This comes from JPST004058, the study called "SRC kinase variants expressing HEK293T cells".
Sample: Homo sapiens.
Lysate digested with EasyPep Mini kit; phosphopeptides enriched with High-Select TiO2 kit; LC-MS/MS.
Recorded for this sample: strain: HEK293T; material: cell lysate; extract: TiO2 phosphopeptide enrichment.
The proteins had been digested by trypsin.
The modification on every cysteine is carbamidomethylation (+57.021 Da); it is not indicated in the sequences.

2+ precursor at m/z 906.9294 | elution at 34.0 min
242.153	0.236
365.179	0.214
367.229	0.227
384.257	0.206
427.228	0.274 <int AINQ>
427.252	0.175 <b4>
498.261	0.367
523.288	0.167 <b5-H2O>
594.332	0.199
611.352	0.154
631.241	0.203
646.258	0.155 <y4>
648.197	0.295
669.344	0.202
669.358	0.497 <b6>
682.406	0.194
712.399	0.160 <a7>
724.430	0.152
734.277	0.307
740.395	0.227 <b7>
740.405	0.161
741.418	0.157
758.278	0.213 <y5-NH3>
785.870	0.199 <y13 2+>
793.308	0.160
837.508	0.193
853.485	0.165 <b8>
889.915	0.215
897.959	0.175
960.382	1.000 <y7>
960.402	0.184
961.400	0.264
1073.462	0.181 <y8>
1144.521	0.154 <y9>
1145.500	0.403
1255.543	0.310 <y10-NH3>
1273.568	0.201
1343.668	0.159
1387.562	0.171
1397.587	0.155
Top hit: IEAINQAIANEY[Phospho]EVR
Reliability: 90%
Not ruled out: none found
Modifications: phosphorylation on Y12
Precursor error: -0.7 ppm
Share of listed intensity explained: 41%
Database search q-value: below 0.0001
Protein's organism: Homo sapiens
Precursor neutral mass: 1811.844 Da
Order taken from the database: I1-E2, A3-I4, N5-Q6, A9-E11, Y12-R15